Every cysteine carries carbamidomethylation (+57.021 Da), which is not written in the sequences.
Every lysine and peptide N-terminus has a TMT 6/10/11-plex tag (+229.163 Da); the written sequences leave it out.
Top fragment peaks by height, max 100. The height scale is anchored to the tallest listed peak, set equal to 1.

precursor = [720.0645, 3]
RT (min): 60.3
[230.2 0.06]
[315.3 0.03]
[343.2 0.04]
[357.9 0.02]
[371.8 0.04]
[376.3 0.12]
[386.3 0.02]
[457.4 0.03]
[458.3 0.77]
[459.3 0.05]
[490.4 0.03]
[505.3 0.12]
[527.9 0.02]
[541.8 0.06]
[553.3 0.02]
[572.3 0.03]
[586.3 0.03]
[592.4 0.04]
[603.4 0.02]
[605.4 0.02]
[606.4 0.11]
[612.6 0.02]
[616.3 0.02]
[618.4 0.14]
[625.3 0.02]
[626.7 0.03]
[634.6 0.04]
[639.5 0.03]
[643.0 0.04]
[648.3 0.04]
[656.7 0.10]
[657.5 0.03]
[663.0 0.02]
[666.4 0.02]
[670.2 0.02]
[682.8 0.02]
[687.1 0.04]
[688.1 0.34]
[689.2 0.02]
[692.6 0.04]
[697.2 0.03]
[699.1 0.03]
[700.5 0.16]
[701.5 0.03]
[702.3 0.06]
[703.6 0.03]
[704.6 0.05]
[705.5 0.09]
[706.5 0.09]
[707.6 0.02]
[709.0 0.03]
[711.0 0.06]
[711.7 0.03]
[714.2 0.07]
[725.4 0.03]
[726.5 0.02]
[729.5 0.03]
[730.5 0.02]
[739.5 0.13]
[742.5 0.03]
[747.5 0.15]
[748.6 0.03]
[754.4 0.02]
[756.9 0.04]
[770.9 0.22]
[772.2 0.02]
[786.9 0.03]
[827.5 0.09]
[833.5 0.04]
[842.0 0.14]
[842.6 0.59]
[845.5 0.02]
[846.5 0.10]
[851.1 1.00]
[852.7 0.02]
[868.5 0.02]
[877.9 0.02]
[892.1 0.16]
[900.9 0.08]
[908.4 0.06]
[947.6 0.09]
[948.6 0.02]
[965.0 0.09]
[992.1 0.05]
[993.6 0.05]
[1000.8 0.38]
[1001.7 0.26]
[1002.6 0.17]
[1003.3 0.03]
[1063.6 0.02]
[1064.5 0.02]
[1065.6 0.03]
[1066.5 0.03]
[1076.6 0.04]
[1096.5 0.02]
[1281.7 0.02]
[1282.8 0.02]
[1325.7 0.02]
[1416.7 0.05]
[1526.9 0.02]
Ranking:
* LDQRPGGEETVEIEK 99%
Modified residues: only the fixed ones
Mass error: +1.6 ppm
Matched intensity: 50%
Cleavages seen: 11 of 14
Protein: Cytoplasmic dynein 2 intermediate chain 1 (DYNC2I1, Q8WVS4)
Species: Homo sapiens
Neutral mass: 2157.172 Da
Fragment ions:
851.1	y13++
458.3	b2
770.9	b12++
892.1	b14++
747.5	y4
618.4	y3
842.0	y13-H2O++
376.3	y1
505.3	y2
606.4	b9++
846.5	y5
656.7	b10++
827.5	b13++
947.6	y6
706.5	b11++
541.8	b8++
908.4	y14++
459.3	b2 13C
1416.7	y11
343.2	b1
371.8	b4++
1076.6	y7
709.0	y11++
748.6	y4 13C
315.3	a1
729.5	y4-H2O
725.4	b4-NH3
742.5	b4
586.3	b3
1065.6	b8-NH3
948.6	y6 13C

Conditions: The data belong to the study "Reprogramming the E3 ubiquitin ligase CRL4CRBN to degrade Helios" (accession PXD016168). This one is from Homo sapiens. Recorded for this sample: run type: fraction series; strain: Jurkat; material: cells; health: T-cell acute lymphoblastic leukemia cell line; time: 4 hours; tmt channels: vehicle (DMSO) x3, ALV1 1 µM, ALV2 1 µM; fraction: 10. The enzyme used for digestion was trypsin. Instrument: Orbitrap Fusion Lumos; fragmentation: CID. MS2 resolution: low (0.5 m/z tolerance).